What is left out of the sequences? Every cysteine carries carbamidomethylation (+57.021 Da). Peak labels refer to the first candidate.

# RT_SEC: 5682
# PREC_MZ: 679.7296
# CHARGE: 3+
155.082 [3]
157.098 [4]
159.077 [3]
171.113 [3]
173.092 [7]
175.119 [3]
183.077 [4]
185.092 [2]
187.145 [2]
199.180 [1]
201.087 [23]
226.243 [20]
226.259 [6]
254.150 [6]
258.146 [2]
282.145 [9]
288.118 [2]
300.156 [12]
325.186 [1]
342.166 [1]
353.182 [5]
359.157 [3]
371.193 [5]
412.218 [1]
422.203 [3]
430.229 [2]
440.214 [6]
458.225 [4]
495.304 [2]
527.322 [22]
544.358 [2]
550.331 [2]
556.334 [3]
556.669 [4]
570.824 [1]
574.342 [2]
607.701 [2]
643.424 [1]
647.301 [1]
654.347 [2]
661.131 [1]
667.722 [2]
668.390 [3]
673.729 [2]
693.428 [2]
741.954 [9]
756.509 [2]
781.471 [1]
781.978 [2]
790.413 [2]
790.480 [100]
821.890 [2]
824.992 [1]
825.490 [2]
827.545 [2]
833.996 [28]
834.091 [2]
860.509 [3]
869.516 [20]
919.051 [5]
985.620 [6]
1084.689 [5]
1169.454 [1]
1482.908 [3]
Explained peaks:
175.119	y1 +R
544.358	y4 +KQL
643.424	y5 +V
756.509	y6 +L
827.545	y7 +A
985.620	y9 +SA
1084.689	y10 +V
693.428	y13++ +TTV
1482.908	y14 +P
741.954	y14++
790.480	y15++ +P
833.996	y16++ +S
869.516	y17++ +A
919.051	y18++ +V
201.087	b2 +EA
300.156	b3 +V
371.193	b4 +A
458.225	b5 +S
781.471	y15-H2O++
824.992	y16-H2O++
825.490	y16-NH3++
860.509	y17-H2O++
183.077	b2-H2O
282.145	b3-H2O
353.182	b4-H2O
440.214	b5-H2O
173.092	a2
430.229	a5
673.729	parent-H2O+++
157.098	SP-CO internal
159.077	AS internal
171.113	AV internal
185.092	SP internal
258.146	VAS internal
781.978	y15-H2O++ 13C
Suggested sequence: EAVASPPTTVVSAALVKQLR
Chance of being right: 99%
PTMs: none; Explained intensity: 73%; Cleavages seen: 13 of 19; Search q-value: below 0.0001; Order not shown by the fragments: E1-A2, T8-V10, S12-A13, K17-L19

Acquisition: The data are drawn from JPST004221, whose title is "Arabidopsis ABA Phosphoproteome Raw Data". Sample species: Arabidopsis thaliana. Proteins were digested with trypsin. Data were collected with HCD fragmentation on Q Exactive.